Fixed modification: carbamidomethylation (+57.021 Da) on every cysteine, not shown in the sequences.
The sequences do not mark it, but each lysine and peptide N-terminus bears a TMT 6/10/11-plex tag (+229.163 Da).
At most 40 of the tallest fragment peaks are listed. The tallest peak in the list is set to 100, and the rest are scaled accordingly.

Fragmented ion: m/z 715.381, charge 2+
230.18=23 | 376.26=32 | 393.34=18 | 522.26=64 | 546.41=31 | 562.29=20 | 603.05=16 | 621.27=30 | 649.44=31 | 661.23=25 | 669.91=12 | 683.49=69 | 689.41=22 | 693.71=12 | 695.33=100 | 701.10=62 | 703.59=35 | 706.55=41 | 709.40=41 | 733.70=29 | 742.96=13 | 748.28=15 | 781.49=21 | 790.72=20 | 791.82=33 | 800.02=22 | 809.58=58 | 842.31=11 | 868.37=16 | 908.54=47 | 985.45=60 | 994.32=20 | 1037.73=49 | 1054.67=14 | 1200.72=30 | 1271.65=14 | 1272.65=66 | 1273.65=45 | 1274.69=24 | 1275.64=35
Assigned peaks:
  376.26 y1 +K
  562.29 y2 +W
  649.44 y3 +S
  809.58 y4 +C
  908.54 y5 +V
  1037.73 y6 +E
  393.34 b1 +Y
  522.26 b2 +E
  621.27 b3 +V
  781.49 b4 +C
  868.37 b5 +S
  1054.67 b6 +W
  706.55 precursor-H2O 2+
What it could be: {"YEVCSWK": 0.99}
PTMs: only the fixed ones
Molecular formula: C60[13C]8H102N12[15N]2O17S
Calculated monoisotopic mass: 1428.7477 Da
Intensity explained: 33%
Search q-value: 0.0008
Taxon: Homo sapiens
Observed mass: 1428.747 Da
Specificity: one end was not made by the enzyme
Residues the ladder does not order: none

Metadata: Source species: Homo sapiens. BALF supernatant filtered, concentrated, albumin/IgG depleted, acetone precipitated, FASP trypsin digestion, TMT 10-plex labelling, pooled, C18 StageTip high-pH fractionation (10 fractions); nanoLC C18, Orbitrap Fusion Lumos, positive DDA SPS-MS3. Sample conditions: material: bronchoalveolar lavage fluid supernatant; mixed groups: active TB pretreatment and end of treatment in one TMT set; extract: albumin and IgG depleted, C18 StageTip fractionated peptides; fraction: fraction 6. Protein cleavage by trypsin. The mass spectrometer used was Orbitrap Fusion Lumos, with CID as the fragmentation method. The fragment scans are low resolution (about ±0.5 m/z).